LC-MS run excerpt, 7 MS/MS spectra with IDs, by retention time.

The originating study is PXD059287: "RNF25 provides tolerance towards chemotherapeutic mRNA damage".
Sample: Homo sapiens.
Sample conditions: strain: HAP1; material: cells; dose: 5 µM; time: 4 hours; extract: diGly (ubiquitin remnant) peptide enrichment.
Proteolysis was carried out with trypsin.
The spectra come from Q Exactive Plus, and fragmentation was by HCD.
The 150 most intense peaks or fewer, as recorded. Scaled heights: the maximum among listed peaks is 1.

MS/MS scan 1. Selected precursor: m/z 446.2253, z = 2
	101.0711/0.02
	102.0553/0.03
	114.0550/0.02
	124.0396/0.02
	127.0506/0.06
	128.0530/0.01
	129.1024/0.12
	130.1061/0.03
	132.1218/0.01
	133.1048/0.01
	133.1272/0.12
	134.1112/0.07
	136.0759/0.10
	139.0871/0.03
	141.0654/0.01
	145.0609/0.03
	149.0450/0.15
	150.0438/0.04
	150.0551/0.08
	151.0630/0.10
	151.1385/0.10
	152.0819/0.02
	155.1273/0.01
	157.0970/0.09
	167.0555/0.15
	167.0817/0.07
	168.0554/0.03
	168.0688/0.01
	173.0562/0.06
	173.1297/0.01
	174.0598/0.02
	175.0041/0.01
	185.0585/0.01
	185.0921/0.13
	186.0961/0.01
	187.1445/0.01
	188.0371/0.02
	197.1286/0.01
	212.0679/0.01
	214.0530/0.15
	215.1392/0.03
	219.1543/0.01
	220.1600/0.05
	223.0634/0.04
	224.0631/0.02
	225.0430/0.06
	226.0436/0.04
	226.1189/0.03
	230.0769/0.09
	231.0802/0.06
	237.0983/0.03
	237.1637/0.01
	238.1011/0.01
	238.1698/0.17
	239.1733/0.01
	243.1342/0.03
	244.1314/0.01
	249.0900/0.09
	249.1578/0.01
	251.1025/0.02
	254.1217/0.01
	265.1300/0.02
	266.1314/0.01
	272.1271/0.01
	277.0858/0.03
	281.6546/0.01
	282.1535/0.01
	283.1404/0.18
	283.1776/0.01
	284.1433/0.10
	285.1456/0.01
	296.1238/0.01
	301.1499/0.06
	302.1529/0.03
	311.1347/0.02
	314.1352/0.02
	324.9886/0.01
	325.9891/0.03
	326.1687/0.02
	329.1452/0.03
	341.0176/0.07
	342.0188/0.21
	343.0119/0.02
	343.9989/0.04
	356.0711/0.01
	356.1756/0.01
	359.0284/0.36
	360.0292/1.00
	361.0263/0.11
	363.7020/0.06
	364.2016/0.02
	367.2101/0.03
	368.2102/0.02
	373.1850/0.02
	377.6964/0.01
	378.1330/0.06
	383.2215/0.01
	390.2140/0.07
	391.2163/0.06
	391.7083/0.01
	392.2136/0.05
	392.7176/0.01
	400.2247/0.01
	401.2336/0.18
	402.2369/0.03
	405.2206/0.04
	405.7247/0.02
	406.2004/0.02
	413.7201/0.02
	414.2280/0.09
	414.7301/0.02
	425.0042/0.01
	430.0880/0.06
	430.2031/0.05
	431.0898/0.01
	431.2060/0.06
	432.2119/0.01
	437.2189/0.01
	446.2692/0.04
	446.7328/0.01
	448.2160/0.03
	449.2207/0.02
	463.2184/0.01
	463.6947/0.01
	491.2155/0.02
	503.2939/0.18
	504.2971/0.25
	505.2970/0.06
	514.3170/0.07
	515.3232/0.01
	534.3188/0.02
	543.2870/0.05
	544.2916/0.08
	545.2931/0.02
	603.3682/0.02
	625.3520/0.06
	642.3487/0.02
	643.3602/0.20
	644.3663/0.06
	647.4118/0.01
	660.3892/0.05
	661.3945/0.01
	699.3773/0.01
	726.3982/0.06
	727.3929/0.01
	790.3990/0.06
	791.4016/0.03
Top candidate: TM(ox)EIYSK(+4)
Chance of being right: 99%
Could also be: nothing close
Mods: oxidation on M2 and a SILAC label on K7 | Mass error: +0.4 ppm | Bond coverage: 6 of 6 | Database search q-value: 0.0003 | Organism: Homo sapiens | Order taken from the database: none
Ions assigned: 151.14: y1; 238.17: y2; 401.23: y3; 514.32: y4; 643.36: y5; 790.40: y6; 249.09: b2; 378.13: b3; 491.22: b4; 133.13: y1-H2O; 134.11: y1-NH3; 220.16: y2-H2O; 383.22: y3-H2O; 625.35: y5-H2O; 726.40: y6-CH4SO; 185.09: b2-CH4SO; 314.14: b3-CH4SO; 463.22: a4; 414.23: precursor-CH4SO^2; 437.22: precursor-H2O^2; 102.06: E immonium; 136.08: Y immonium; 186.10: b2-CH4SO M+1; 239.17: y2 M+1; 402.24: y3 M+1; 414.73: precursor-CH4SO^2 M+1; 515.32: y4 M+1; 644.37: y5 M+1; 791.40: y6 M+1

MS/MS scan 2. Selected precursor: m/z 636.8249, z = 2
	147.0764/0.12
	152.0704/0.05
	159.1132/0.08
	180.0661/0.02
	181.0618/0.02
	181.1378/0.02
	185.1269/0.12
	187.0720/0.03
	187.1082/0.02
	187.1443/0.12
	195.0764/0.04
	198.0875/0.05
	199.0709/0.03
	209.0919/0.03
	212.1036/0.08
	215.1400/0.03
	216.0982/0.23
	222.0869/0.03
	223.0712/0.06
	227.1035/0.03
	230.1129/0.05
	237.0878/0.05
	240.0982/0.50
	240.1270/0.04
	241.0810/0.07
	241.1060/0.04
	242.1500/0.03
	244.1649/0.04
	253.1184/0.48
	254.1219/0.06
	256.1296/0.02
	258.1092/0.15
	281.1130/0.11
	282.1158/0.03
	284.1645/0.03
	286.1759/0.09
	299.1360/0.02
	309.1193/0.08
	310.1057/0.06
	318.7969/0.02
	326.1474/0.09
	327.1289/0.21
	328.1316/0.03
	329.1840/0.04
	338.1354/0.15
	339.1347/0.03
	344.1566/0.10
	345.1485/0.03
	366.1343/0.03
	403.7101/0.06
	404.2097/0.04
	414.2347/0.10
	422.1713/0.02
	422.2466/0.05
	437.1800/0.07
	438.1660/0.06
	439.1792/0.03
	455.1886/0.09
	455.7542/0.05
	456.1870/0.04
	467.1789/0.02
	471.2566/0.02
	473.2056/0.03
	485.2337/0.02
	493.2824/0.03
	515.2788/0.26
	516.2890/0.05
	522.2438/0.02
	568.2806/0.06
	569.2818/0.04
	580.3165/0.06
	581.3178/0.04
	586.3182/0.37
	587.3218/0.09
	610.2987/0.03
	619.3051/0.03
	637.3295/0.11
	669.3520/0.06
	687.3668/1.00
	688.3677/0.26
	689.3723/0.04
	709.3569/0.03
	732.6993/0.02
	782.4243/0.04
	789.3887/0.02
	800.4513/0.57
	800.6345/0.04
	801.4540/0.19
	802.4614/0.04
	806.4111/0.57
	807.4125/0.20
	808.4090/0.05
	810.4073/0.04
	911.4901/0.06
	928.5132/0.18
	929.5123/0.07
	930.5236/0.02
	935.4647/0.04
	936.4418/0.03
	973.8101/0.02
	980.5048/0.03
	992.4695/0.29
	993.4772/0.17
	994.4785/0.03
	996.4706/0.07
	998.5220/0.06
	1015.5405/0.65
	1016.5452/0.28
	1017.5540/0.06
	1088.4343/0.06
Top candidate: EQSQLTATQTR(+10)
Chance of being right: 99%
Could also be: nothing close
Mods: a heavy SILAC label on R11 | Mass error: +0.6 ppm | Bond coverage: 9 of 10 | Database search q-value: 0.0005 | Organism: Homo sapiens | Order taken from the database: E1-Q2
Ions assigned: 185.13: y1; 286.18: y2; 414.23: y3; 515.28: y4; 586.32: y5; 687.37: y6; 800.45: y7; 928.51: y8; 1015.54: y9; 258.11: b2; 473.21: b4; 669.35: y6-H2O; 911.49: y8-NH3; 455.75: y8-H2O^2; 998.52: y9-NH3; 240.10: b2-H2O; 241.08: b2-NH3; 327.13: b3-H2O; 455.19: b4-H2O; 568.28: b5-H2O; 230.11: a2; 187.14: int. LT-CO; 198.09: int. QS-H2O; 215.14: int. LT; 216.10: int. QS; 242.15: int. QL; 326.15: int. QSQ-H2O; 329.18: int. SQL; 344.16: int. QSQ; 328.13: b3-H2O M+1; 587.32: y5 M+1; 688.37: y6 M+1; 689.37: y6 M+2; 801.45: y7 M+1; 802.46: y7 M+2; 929.51: y8 M+1; 930.52: y8 M+2; 1016.55: y9 M+1; 1017.55: y9 M+2

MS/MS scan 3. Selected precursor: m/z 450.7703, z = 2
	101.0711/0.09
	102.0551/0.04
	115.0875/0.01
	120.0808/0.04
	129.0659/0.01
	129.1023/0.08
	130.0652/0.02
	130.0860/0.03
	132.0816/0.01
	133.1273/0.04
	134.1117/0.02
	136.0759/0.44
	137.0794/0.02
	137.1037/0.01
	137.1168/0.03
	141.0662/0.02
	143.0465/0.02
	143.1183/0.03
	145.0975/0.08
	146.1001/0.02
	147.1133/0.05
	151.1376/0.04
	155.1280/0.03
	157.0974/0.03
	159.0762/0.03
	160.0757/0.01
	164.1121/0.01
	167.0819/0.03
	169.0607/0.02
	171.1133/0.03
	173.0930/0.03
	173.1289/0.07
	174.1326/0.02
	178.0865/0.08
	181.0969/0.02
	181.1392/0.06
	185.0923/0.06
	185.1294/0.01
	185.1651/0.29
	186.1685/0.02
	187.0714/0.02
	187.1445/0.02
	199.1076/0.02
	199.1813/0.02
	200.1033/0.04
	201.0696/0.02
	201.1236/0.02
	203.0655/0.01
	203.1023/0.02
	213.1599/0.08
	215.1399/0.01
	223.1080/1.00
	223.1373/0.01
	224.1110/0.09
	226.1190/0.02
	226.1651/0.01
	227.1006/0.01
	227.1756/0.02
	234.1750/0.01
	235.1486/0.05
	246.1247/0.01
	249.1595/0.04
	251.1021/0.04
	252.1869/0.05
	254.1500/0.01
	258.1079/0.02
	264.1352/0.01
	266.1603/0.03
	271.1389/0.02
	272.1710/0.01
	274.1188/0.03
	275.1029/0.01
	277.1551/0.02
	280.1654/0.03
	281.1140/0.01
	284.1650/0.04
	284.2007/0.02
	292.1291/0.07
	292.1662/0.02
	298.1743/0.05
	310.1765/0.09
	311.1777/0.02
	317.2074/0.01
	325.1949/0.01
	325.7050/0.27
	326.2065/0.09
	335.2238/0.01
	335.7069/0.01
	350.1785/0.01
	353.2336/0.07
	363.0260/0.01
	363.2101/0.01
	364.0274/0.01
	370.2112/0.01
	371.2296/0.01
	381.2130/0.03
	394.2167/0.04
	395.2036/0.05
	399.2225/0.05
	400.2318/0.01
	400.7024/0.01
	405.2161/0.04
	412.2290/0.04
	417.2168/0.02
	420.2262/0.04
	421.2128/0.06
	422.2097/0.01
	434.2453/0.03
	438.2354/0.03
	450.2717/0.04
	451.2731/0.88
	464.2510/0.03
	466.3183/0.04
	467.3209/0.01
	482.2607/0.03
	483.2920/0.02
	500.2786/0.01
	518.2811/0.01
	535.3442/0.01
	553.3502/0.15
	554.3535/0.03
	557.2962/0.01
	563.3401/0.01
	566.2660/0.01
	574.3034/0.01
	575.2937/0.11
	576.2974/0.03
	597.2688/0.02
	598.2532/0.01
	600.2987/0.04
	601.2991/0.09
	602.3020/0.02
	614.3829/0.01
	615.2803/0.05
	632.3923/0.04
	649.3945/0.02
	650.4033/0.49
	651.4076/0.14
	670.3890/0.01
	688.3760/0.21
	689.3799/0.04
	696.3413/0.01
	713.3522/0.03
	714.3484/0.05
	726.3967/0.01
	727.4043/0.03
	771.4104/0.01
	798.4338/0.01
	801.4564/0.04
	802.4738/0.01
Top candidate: VIIYQEK(+8)
Chance of being right: 90%
Could also be: nothing close
Mods: a heavy SILAC label on K7 | Mass error: +5.9 ppm | Bond coverage: 6 of 6 | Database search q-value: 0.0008 | Organism: Homo sapiens | Order taken from the database: none
Ions assigned: 155.13: y1; 284.17: y2; 412.23: y3; 575.29: y4; 688.38: y5; 801.46: y6; 213.16: b2; 137.12: y1-H2O; 266.16: y2-H2O; 394.22: y3-H2O; 395.20: y3-NH3; 185.17: a2; 405.22: int. IYQ; 101.07: Q immonium; 102.06: E immonium; 136.08: Y immonium; 137.08: Y immonium M+1; 186.17: a2 M+1; 576.30: y4 M+1; 689.38: y5 M+1

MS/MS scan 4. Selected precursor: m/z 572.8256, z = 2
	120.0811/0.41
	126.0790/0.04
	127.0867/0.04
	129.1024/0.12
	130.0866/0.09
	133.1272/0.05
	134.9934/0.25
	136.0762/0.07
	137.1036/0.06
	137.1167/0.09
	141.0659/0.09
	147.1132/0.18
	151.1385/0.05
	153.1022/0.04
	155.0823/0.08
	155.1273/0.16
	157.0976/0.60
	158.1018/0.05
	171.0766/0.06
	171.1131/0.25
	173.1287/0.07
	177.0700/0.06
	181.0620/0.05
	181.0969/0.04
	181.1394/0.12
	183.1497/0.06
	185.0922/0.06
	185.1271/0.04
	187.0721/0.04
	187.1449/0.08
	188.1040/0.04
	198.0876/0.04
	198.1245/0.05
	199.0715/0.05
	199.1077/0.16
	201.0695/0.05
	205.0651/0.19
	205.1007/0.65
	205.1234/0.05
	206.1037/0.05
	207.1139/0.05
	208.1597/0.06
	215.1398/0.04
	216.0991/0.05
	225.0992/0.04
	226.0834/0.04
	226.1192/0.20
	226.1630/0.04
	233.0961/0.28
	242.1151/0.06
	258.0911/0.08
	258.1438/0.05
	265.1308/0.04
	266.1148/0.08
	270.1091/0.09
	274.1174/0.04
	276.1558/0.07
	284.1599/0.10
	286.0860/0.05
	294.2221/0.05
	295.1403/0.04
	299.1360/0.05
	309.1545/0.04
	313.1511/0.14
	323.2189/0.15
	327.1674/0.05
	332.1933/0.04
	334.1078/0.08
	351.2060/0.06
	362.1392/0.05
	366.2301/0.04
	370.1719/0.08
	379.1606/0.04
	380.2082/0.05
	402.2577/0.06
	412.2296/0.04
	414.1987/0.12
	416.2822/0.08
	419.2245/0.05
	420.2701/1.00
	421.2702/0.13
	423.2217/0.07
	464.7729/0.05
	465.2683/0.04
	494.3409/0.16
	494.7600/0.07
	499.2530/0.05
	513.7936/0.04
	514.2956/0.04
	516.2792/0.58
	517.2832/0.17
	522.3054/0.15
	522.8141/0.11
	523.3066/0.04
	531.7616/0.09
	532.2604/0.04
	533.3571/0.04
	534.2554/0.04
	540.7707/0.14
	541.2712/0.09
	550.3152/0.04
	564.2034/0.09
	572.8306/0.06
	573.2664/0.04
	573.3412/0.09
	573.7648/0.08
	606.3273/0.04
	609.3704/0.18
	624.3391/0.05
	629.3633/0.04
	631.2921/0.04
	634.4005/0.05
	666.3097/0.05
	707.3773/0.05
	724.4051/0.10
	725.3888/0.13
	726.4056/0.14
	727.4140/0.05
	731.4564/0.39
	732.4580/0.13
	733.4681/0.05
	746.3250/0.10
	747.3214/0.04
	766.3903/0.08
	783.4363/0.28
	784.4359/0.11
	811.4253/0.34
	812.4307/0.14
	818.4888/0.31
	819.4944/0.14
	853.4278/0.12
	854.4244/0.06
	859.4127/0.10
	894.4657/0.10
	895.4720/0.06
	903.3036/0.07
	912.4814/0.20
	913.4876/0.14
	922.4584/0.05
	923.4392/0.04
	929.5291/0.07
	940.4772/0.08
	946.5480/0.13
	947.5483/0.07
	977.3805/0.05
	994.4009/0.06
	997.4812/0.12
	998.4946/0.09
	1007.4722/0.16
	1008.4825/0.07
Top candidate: TPQSPTLPPAK(+8)
Chance of being right: 99%
Could also be: nothing close
Mods: a heavy SILAC label on K11 | Mass error: -1.1 ppm | Bond coverage: 10 of 10 | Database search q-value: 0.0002 | Organism: Homo sapiens | Order taken from the database: none
Ions assigned: 155.13: y1; 226.16: y2; 323.22: y3; 420.27: y4; 533.36: y5; 634.40: y6; 731.46: y7; 366.23: y7^2; 818.49: y8; 946.55: y9; 522.31: y10^2; 199.11: b2; 327.17: b3; 414.20: b4; 725.39: b7; 137.12: y1-H2O; 402.26: y4-H2O; 929.53: y9-NH3; 464.77: y9-H2O^2; 465.27: y9-NH3^2; 513.79: y10-NH3^2; 181.10: b2-H2O; 309.15: b3-H2O; 707.38: b7-H2O; 171.11: a2; 572.83: precursor^2; 295.14: int. PQS-H2O; 313.15: int. PQS; 624.34: int. PQSPTL; 421.27: y4 M+1; 514.30: y10-NH3^2 M+1; 732.46: y7 M+1; 733.47: y7 M+2; 819.49: y8 M+1; 947.55: y9 M+1

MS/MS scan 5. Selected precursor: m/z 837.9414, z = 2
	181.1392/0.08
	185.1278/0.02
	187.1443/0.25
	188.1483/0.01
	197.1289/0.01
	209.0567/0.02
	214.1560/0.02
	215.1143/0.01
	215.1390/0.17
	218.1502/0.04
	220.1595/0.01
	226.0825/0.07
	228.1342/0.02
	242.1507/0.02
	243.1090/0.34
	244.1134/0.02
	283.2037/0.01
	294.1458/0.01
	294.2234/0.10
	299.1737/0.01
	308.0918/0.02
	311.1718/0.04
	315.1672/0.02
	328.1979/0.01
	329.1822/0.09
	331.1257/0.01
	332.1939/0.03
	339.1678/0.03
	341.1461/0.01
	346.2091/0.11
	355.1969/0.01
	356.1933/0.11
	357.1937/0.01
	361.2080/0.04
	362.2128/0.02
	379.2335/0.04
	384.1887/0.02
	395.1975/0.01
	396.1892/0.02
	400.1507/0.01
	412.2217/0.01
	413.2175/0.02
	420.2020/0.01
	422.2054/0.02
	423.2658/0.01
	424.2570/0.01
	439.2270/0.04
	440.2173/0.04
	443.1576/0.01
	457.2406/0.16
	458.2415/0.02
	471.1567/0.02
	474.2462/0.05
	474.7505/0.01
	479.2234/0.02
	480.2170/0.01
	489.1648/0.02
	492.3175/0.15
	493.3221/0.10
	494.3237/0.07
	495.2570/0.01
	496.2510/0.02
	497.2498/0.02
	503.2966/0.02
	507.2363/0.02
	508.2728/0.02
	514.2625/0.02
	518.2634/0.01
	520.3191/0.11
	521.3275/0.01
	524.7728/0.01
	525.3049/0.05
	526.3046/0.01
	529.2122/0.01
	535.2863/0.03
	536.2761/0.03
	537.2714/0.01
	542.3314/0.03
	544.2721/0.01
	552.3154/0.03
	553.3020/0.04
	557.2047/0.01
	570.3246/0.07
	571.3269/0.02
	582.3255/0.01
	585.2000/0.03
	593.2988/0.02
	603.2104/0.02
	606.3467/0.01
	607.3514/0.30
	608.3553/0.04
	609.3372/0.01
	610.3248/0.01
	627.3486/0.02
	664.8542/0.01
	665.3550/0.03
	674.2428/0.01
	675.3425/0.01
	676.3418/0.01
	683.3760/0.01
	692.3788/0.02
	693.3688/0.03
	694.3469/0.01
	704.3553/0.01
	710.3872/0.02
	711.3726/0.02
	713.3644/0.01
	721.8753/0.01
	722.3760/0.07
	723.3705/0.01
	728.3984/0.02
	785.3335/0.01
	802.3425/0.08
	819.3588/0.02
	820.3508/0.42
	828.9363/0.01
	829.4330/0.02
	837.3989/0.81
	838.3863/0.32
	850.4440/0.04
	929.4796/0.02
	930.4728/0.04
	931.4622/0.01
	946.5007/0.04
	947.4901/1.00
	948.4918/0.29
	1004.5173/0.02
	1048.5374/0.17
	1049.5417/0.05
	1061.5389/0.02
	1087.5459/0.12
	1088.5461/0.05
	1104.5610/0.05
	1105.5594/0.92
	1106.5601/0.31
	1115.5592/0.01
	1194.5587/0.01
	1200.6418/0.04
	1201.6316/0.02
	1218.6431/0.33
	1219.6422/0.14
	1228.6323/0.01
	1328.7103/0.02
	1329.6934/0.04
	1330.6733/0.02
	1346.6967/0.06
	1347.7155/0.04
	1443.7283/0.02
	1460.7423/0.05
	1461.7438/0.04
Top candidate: TLNQLGTPQDSPELR(+6)
Chance of being right: 99%
Could also be: nothing close
Mods: a heavy SILAC label on R15 | Mass error: +0.2 ppm | Bond coverage: 13 of 14 | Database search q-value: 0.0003 | Organism: Homo sapiens | Order taken from the database: T1-L2
Ions assigned: 181.14: y1; 294.22: y2; 423.27: y3; 520.32: y4; 607.35: y5; 722.38: y6; 850.44: y7; 947.49: y8; 474.25: y8^2; 1048.54: y9; 524.77: y9^2; 1105.56: y10; 1218.64: y11; 1346.70: y12; 1460.74: y13; 215.14: b2; 329.18: b3; 457.24: b4; 570.32: b5; 627.35: b6; 728.40: b7; 503.30: y4-NH3; 929.48: y8-H2O; 1087.55: y10-H2O; 544.27: y10-H2O^2; 1200.64: y11-H2O; 664.85: y12-H2O^2; 1443.73: y13-NH3; 721.88: y13-H2O^2; 197.13: b2-H2O; 311.17: b3-H2O; 439.23: b4-H2O; 440.22: b4-NH3; 552.32: b5-H2O; 553.30: b5-NH3; 609.34: b6-H2O; 610.32: b6-NH3; 710.39: b7-H2O; 711.37: b7-NH3; 187.14: a2; 542.33: a5; 828.94: precursor-H2O^2; 214.16: int. QL-CO; 215.11: int. NQ-CO; 228.13: int. LN; 242.15: int. QL; 243.11: int. NQ; 299.17: int. QLG; 331.13: int. QDS; 341.15: int. PQD; 356.19: int. LNQ; 384.19: int. GTPQ; 413.22: int. NQLG; 188.15: a2 M+1; 244.11: int. NQ M+1; 357.19: int. LNQ M+1; 458.24: b4 M+1; 474.75: y8^2 M+1; 521.33: y4 M+1; 571.33: b5 M+1; 608.36: y5 M+1; 829.43: precursor-H2O^2 M+1; 948.49: y8 M+1; 1049.54: y9 M+1; 1088.55: y10-H2O M+1; 1106.56: y10 M+1; 1219.64: y11 M+1; 1461.74: y13 M+1

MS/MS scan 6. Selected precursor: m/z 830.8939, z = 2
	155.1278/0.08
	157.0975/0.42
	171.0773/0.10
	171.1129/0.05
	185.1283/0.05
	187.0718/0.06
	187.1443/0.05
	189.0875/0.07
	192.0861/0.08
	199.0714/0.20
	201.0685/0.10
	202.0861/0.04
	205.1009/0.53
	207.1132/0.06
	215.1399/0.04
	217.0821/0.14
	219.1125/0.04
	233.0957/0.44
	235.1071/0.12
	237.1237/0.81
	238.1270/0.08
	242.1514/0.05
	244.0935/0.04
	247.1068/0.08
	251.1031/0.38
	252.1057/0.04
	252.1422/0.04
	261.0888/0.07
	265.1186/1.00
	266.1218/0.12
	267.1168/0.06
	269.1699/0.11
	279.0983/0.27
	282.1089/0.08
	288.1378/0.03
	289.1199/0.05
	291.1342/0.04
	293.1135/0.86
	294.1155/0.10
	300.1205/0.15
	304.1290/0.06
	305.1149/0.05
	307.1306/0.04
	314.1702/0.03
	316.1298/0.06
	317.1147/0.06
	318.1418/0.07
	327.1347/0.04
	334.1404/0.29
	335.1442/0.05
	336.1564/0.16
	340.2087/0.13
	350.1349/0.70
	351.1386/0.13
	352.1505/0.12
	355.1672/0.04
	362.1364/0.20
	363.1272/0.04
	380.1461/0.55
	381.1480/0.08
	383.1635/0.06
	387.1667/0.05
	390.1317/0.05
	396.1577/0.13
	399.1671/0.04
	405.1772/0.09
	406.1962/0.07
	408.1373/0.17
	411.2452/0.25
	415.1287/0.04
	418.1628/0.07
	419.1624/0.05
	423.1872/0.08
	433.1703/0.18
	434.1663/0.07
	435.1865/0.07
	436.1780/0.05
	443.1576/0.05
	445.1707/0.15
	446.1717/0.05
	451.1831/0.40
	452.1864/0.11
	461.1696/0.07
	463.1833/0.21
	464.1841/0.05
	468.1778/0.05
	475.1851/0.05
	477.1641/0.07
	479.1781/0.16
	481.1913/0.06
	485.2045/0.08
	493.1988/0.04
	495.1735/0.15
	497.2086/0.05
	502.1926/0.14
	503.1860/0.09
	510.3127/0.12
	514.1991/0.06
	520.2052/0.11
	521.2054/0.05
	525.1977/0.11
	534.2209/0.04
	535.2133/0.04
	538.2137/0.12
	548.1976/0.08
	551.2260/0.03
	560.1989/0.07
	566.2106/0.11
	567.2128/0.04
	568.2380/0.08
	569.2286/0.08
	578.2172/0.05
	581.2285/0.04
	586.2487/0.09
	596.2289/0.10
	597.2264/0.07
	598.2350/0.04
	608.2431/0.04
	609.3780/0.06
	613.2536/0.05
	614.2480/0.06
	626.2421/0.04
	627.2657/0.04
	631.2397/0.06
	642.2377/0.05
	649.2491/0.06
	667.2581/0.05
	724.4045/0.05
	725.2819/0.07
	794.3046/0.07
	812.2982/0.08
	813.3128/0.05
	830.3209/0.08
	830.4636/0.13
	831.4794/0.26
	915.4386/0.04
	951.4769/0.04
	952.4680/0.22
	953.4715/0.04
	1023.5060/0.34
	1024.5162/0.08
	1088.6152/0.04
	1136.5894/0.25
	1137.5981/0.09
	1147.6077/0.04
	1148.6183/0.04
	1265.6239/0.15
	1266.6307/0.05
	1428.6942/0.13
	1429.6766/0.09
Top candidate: TMYELAC[+125.0477]DVVAANK[+8.0142]
Chance of being right: 90%
Could also be: nothing close
Organism: Homo sapiens
Ions assigned: 155.13: y1; 269.17: y2; 340.21: y3; 411.25: y4; 510.31: y5; 609.38: y6; 724.40: y7; 952.47: y8; 1023.51: y9; 1136.59: y10; 1265.62: y11; 1428.69: y12; 233.10: b2; 396.16: b3; 525.20: b4; 252.14: y2-NH3; 205.10: a2; 497.21: a4; 242.15: int. VAA; 314.17: int. ELA; 406.20: int. YEL; 415.13: int. AC[+125.0477]D; 443.16: int. C[+125.0477]DV; 514.20: int. AC[+125.0477]DV; 953.47: y8 M+1; 1024.52: y9 M+1; 1137.60: y10 M+1; 1266.63: y11 M+1

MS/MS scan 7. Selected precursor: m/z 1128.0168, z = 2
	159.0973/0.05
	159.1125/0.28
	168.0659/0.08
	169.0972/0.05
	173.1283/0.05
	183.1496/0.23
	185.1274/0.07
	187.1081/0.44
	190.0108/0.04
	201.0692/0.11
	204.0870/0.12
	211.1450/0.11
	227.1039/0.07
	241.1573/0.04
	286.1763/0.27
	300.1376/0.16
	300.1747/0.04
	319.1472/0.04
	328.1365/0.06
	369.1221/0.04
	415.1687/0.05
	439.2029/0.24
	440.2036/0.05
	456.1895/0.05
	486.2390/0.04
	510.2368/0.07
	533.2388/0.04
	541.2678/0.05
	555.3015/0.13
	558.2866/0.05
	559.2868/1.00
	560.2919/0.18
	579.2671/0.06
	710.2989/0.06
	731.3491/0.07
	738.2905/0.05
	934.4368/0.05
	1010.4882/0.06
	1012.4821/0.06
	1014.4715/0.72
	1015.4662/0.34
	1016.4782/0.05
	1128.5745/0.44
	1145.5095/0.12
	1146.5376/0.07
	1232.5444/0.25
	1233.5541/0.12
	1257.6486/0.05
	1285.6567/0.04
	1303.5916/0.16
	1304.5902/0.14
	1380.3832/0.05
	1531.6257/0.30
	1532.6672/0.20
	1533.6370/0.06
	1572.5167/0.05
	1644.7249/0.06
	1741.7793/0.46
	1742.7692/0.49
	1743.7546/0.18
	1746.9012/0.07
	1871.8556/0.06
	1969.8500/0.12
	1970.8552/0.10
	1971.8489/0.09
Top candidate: SVVC[+125.0477]PIC[+125.0477]ASMPWGDPNYR[+10.0083]
Chance of being right: 90%
Could also be: nothing close
Organism: Homo sapiens
Ions assigned: 185.13: y1; 559.29: y4; 731.35: y6; 1014.47: y8; 1145.51: y9; 1232.54: y10; 1303.59: y11; 1531.63: y12; 1644.72: y13; 1741.78: y14; 1969.85: y15; 187.11: b2; 286.18: b3; 169.10: b2-H2O; 934.44: b7-H2O; 159.11: a2; 183.15: int. PI-CO; 211.15: int. PI; 300.14: int. VC[+125.0477]-CO; 328.14: int. VC[+125.0477]; 439.20: int. C[+125.0477]PI; 456.19: int. PWGD; 510.24: int. PIC[+125.0477]A; 440.20: int. C[+125.0477]PI M+1; 560.29: y4 M+1; 1015.47: y8 M+1; 1016.48: y8 M+2; 1233.55: y10 M+1; 1304.59: y11 M+1; 1742.77: y14 M+1; 1970.86: y15 M+1; 1971.85: y15 M+2